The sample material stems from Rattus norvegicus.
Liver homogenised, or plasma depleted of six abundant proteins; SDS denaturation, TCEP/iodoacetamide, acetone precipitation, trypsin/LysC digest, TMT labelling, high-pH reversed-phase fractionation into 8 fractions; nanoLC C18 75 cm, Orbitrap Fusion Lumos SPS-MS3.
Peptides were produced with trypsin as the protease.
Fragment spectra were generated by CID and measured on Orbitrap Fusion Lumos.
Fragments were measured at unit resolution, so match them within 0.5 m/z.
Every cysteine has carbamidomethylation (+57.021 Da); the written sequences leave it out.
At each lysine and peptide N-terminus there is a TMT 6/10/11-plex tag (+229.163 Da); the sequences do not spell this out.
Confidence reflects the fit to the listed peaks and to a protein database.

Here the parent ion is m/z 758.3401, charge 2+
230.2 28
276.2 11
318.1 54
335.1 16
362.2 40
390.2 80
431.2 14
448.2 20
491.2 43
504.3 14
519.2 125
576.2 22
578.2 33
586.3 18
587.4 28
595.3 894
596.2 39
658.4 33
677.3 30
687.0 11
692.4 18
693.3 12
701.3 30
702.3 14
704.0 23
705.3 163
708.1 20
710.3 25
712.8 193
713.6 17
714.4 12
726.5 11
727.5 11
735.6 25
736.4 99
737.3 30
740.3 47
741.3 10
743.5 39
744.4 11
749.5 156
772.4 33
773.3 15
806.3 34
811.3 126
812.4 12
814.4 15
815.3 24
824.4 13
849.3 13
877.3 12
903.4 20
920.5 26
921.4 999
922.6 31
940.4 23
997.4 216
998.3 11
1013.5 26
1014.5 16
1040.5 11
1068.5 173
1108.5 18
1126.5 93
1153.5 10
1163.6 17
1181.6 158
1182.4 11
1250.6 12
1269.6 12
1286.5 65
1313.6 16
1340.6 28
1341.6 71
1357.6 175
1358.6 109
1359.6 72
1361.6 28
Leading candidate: CEGETDFICR (very high)
Theoretical neutral mass: 1514.6697 Da
Precursor mass error: -2.6 ppm
Explained intensity: 70%
Bond coverage: 9 of 9
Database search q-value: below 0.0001
Source protein: Plasminogen (Plg, Q01177)
Measured neutral mass: 1514.666 Da
Peak labels:
mz,ion
318.1,y2-NH3
335.1,y2
362.2,a1
390.2,b1
448.2,y3
491.2,a2
519.2,b2
576.2,b3
578.2,y4-NH3
595.3,y4
596.2,y4+i
677.3,a4
705.3,b4
710.3,y5
749.5,prec-H2O^2
806.3,b5
811.3,y6
812.4,y6+i
903.4,b6-H2O
921.4,b6
940.4,y7
997.4,y8
998.3,y8+i
1068.5,b7
1126.5,y9
1181.6,b8
1182.4,b8+i
1341.6,b9